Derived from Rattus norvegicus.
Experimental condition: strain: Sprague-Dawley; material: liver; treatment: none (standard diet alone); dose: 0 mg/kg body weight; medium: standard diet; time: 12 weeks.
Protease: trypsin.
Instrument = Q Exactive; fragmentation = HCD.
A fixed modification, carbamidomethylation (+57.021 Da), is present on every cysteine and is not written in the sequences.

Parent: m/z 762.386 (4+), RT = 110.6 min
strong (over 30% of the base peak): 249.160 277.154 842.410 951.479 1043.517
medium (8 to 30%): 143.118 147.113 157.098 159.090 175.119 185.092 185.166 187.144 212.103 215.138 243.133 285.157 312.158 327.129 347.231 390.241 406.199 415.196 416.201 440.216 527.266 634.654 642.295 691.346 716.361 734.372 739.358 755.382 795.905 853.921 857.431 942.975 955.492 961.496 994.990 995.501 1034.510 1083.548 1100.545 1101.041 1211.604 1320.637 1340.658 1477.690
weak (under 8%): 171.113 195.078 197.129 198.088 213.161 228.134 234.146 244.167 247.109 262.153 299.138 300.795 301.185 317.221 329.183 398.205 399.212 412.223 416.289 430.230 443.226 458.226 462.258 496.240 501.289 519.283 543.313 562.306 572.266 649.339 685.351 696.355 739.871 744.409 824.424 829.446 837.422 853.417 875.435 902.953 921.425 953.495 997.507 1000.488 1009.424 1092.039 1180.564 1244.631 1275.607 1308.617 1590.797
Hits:
1) LYLEGTGINPSPVDLHEQQLSLN(+0.98)QHSR - 98%
PTMs: deamidation on N23 | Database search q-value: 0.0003 | Protein match: NAD kinase 2, mitochondrial (Nadk2, Q1HCL7) | Species: Rattus norvegicus | Neutral mass: 3045.515 Da | Order not shown by the fragments: L1-Y2, T6-G7
Peak annotations:
175.119	y1+
262.153	y2+
399.212	y3+
527.266	y4+
642.295	y5+
755.382	y6+
842.410	y7+
955.492	y8+
1083.548	y9+
1211.604	y10+
1340.658	y11+
1477.690	y12+
739.358	y12++
1590.797	y13+
795.905	y13++
853.417	y14++
902.953	y15++
951.479	y16++
634.654	y16+++
994.990	y17++
1043.517	y18++
1100.545	y19++
824.424	y22+++
277.154	b2+
390.241	b3+
519.283	b4+
734.372	b7+
961.496	b9+
942.975	y16-NH3++
1034.510	y18-H2O++
1092.039	y19-NH3++
1320.637	y24-NH3++
716.361	b7-H2O+
829.446	b8-H2O+
249.160	a2+
143.118	internal GI-CO
157.098	internal PS-CO
171.113	internal GI
185.092	internal PS
197.129	internal PV
212.103	internal NP
215.138	internal LE-CO
228.134	internal IN
243.133	internal LE
285.157	internal GIN
312.158	internal PVD
329.183	internal QLS
406.199	internal YLE
496.240	internal PSPVD
691.346	internal PVDLHE
853.921	y14++ 13C
1101.041	y19++ 13C